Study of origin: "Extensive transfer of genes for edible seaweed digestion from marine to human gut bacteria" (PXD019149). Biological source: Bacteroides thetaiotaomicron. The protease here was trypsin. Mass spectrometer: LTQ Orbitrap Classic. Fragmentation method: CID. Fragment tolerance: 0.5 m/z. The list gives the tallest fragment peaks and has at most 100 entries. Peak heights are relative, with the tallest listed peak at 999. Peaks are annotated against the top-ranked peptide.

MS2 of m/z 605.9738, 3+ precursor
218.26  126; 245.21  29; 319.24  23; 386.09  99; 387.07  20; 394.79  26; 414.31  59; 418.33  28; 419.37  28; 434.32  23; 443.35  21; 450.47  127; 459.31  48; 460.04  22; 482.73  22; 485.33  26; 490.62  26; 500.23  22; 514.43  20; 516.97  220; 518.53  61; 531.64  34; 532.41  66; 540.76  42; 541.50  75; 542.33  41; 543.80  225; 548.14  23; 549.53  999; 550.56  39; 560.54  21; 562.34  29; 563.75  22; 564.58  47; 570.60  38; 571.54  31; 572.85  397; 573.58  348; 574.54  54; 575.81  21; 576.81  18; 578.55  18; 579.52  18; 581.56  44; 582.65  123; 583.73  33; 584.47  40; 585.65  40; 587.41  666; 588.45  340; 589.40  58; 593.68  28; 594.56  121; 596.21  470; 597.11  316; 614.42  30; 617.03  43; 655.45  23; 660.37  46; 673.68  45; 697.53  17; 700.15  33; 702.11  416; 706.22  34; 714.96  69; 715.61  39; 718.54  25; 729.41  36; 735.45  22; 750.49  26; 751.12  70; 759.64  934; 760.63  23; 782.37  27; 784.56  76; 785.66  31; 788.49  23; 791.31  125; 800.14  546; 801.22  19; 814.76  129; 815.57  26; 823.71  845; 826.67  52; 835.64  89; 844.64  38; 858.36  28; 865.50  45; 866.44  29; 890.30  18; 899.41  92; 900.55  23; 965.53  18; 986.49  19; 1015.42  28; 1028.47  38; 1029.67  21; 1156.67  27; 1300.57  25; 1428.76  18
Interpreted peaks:
  218.26 y2+
  418.33 y4+
  532.41 y5+
  660.37 y6+
  788.49 y7+
  459.31 y8++
  516.97 y9++
  581.56 y10++
  617.03 y11++
  702.11 y13++
  759.64 y14++
  823.71 y15++
  549.53 y15+++
  582.65 y16+++
  414.31 b4+
  584.47 b6+
  655.45 b7+
  784.56 b8+
  899.41 b9+
  1028.47 b10+
  1156.67 b11+
  700.15 b13++
  735.45 b14++
  800.14 b15++
  835.64 b16++
  814.76 y15-H2O++
  450.47 b9++ or y8-H2O++
  791.31 b15-H2O++ or b15-NH3++
  785.66 b8+ isotope
  900.55 b9+ isotope
  1029.67 b10+ isotope
What it could be:
#1 AVKDGLAEDEQKNAEAK - 99%
Formula: C75H126N22O30; Calculated mass: 1814.9010 Da; Mass error: -0.8 ppm; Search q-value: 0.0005; Protein's organism: Bacteroides thetaiotaomicron; Neutral mass: 1814.900 Da; Residues whose order the peaks leave open: G5-L6